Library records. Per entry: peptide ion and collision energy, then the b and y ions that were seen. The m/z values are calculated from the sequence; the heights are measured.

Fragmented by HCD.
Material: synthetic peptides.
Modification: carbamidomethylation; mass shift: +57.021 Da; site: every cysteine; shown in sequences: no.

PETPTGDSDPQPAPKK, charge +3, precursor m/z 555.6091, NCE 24
[383.235,1000] (y7 2+) | [900.358,511] (b9) |
[540.350,502] (y5) | [719.862,416] (y14 2+) |
[669.338,229] (y13 2+) | [227.103,196] (b2) |
[328.150,154] (b3) | [765.462,132] (y7) |
[698.299,122] (b7) | [484.264,119] (y9 2+) |
[784.384,101] (y15 2+) | [270.679,76] (y5 2+) |
[526.251,70] (b5) | [372.261,67] (y3) |
[1125.469,36] (b11) | [147.113,34] (y1) |
[541.777,28] (y10 2+) | [620.812,25] (y12 2+) |
[425.203,18] (b4)

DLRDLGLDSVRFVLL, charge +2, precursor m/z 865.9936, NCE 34
[808.480,1000] (y14 2+) | [833.524,292] (y7) |
[751.938,179] (y13 2+) | [898.463,158] (b8) |
[245.186,151] (y2) | [783.436,133] (b7) |
[1118.657,105] (y10) | [1346.768,103] (y12) |
[132.102,100] (y1) | [1231.741,91] (y11) |
[948.551,75] (y8) | [800.446,65] (b14 2+) |
[229.118,63] (b2) | [620.836,55] (b11 2+)

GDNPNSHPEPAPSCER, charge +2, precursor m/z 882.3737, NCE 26
[796.350,1000] (y14 2+) | [1042.462,836] (y9) |
[722.285,497] (b7) | [816.367,273] (y7) |
[739.328,211] (y13 2+) | [948.381,178] (b9) |
[648.277,110] (y5) | [1116.470,100] (b11) |
[1179.521,30] (y10) | [175.119,23] (y1)

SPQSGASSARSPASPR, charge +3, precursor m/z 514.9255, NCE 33
[615.813,1000] (y13 2+) | [679.842,677] (y14 2+) |
[572.297,354] (y12 2+) | [185.092,139] (b2) |
[508.268,139] (y10 2+) | [543.786,64] (y11 2+) |
[313.151,54] (b3) | [728.369,49] (y15 2+) |
[400.183,48] (b4) | [465.225,46] (b10 2+) |
[464.752,38] (y9 2+) | [614.326,35] (y6) |
[175.119,26] (y1) | [527.294,21] (y5) |
[385.717,18] (y7 2+)

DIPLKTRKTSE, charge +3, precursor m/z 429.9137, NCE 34
[530.311,1000] (y9 2+) | [481.785,198] (y8 2+) |
[849.479,159] (y7) | [425.243,151] (y7 2+) |
[229.118,95] (b2) | [721.384,88] (y6) |
[148.060,70] (y1) | [235.092,52] (y2) |
[620.336,12] (y5) | [336.140,10] (y3) |
[464.235,9] (y4) | [361.196,6] (y6 2+) |
[962.563,5] (y8) | [586.854,2] (y10 2+) |
[326.171,2] (b3) | [527.324,2] (b9 2+) |
[284.179,1] (b5 2+)

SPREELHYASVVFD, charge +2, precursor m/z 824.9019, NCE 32
[585.781,1000] (b10 2+) | [542.265,769] (b9 2+) |
[506.746,624] (b8 2+) | [425.214,533] (b7 2+) |
[712.362,257] (b6) | [849.421,202] (b7) |
[635.315,171] (b11 2+) | [281.113,126] (y2) |
[599.278,101] (b5)

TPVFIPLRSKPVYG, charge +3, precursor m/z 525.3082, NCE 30
[638.874,1000] (y11 2+) | [688.408,652] (y12 2+) |
[508.798,467] (y9 2+) | [239.103,286] (y2) |
[565.340,259] (y10 2+) | [199.108,257] (b2) |
[1016.589,247] (y9) | [736.935,159] (y13 2+) |
[298.176,113] (b3) | [435.224,104] (y4) |
[445.245,50] (b4) | [1129.673,21] (y10) |
[1276.741,19] (y11) | [558.329,18] (b5) |
[668.411,16] (b12 2+) | [618.877,14] (b11 2+) |
[650.351,11] (y6) | [570.350,10] (b10 2+) |
[919.536,8] (y8) | [1139.693,6] (b10)

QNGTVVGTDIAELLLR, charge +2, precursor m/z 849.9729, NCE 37
[1100.631,1000] (y10) | [1199.699,729] (y11) |
[827.535,392] (y7) | [1298.768,238] (y12) |
[175.119,196] (y1) | [514.371,181] (y4) |
[1456.837,156] (y14) | [942.562,141] (y8) |
[1043.609,139] (y9) | [714.451,132] (y6) |
[243.109,99] (b2) | [1399.816,68] (y13) |
[401.178,67] (b4) | [401.287,62] (y3) |
[288.203,58] (y2) | [300.130,43] (b3) |
[643.414,43] (y5) | [500.246,27] (b5) |
[1570.880,11] (y15) | [599.315,8] (b6)

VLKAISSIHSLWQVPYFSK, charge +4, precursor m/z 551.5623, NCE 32
[641.329,1000] (y5) | [321.168,298] (y5 2+) |
[381.213,198] (y3) | [732.422,192] (b13 2+) |
[668.393,187] (b12 2+) | [575.353,164] (b11 2+) |
[544.277,120] (y4) | [518.811,105] (b10 2+) |
[234.145,83] (y2) | [740.398,68] (y6) |
[445.931,65] (b12 3+) | [412.292,64] (b4) |
[525.376,54] (b5) | [213.160,52] (b2) |
[475.295,43] (b9 2+) | [147.113,41] (y1) |
[1149.699,28] (b11) | [341.255,19] (b3) |
[949.583,16] (b9) | [1335.778,16] (b12) |
[696.359,13] (y11 2+) | [699.440,11] (b7) |
[488.617,10] (b13 3+) | [1036.615,5] (b10) |
[370.703,4] (y6 2+) | [868.456,4] (y7)

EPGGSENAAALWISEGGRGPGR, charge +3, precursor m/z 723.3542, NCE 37
[806.421,1000] (y16 2+) | [713.881,910] (y14 2+) |
[749.400,651] (y15 2+) | [678.363,621] (y13 2+) |
[971.480,586] (y20 2+) | [870.942,491] (y17 2+) |
[586.302,416] (y11 2+) | [914.458,413] (y18 2+) |
[642.844,395] (y12 2+) | [175.119,368] (y1) |
[386.215,222] (y4) | [872.433,187] (y9) |
[656.359,166] (y7) | [942.969,165] (y19 2+) |
[1171.597,163] (y11) | [328.683,159] (y7 2+) |
[493.262,140] (y10 2+) | [436.720,135] (y9 2+) |
[227.103,130] (b2) | [300.172,93] (y6 2+) |
[985.517,78] (y10)

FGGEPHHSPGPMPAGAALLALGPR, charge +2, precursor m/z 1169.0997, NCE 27
[849.364,1000] (b8) | [1488.836,991] (y16) |
[974.023,833] (y20 2+) | [762.332,598] (b7) |
[1575.868,401] (y17) | [856.967,190] (y18 2+) |
[625.273,177] (b6) | [1106.668,136] (y12) |
[1712.927,116] (y18) | [1231.531,110] (b12) |
[1067.055,99] (y22 2+) | [1334.761,92] (y14) |
[1391.783,62] (y15) | [329.193,58] (y3) |
[744.921,53] (y16 2+) | [938.578,52] (y10) |
[946.417,44] (b9) | [1399.621,42] (b14) |
[272.172,41] (y2) | [513.314,35] (y5) |
[442.277,35] (y4) | [925.496,32] (y19 2+) |
[788.437,32] (y17 2+) | [391.161,31] (b4) |
[799.862,28] (b17 2+) | [810.520,27] (y8) |
[948.465,25] (b20 2+)